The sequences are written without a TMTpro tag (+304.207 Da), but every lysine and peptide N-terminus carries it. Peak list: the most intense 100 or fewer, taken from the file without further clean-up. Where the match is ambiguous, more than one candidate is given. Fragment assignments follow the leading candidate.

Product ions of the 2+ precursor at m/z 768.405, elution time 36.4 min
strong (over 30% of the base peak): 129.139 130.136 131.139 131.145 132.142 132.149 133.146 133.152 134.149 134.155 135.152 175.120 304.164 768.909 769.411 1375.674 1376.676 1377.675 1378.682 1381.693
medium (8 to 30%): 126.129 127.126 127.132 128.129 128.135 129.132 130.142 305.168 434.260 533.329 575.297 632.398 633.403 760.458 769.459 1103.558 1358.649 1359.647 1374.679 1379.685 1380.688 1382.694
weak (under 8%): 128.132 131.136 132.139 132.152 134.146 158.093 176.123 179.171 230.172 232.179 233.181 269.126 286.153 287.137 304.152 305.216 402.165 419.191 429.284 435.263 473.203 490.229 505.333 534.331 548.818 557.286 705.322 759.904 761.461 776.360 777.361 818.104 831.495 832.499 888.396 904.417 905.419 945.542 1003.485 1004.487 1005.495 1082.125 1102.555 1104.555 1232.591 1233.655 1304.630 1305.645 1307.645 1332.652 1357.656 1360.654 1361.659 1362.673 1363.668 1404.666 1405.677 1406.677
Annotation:
175.120	y1 +R
304.164	y2 +E
419.191	y3 +D
490.229	y4 +A
705.322	y6 +NT
776.360	y7 +A
904.417	y8 +Q
1003.485	y9 +V
1102.555	y10 +V
434.260	b1 +E
533.329	b2 +V
632.398	b3 +V
760.458	b4 +Q
831.495	b5 +A
945.542	b6 +N
158.093	y1-NH3
286.153	y2-H2O
287.137	y2-NH3
402.165	y3-NH3
473.203	y4-NH3
505.333	a2
305.216	intact tag
126.129	tag reporter
127.126	tag reporter
127.132	tag reporter
128.129	tag reporter
128.132	tag reporter
128.135	tag reporter
129.132	tag reporter
129.139	tag reporter
130.136	tag reporter
130.142	tag reporter
131.136	tag reporter
131.139	tag reporter
131.145	tag reporter
132.139	tag reporter
132.142	tag reporter
132.149	tag reporter
132.152	tag reporter
133.146	tag reporter
133.152	tag reporter
134.146	tag reporter
134.149	tag reporter
134.155	tag reporter
135.152	tag reporter
176.123	y1 M+1
305.168	y2 M+1
435.263	b1 M+1
534.331	b2 M+1
633.403	b3 M+1
761.461	b4 M+1
777.361	y7 M+1
905.419	y8 M+1
Candidates, best first:
#1 EVVQANTADER 0.99
Modifications: only the fixed ones | Chemical formula: C57[13C]7H107N17[15N]2O24 | Theoretical neutral mass: 1534.7912 Da | Share of listed intensity explained: 61% | Measured neutral mass: 1534.795 Da

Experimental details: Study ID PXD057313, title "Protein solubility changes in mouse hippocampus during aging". Species of origin: Mus musculus. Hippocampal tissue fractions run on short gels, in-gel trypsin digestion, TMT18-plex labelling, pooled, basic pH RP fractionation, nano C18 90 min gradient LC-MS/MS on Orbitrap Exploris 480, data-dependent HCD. Recorded for this sample: run type: fraction series; material: hippocampus; fraction: 14. enzyme=trypsin. Tandem mass spectra were obtained on Orbitrap Exploris 480 by means of HCD fragmentation.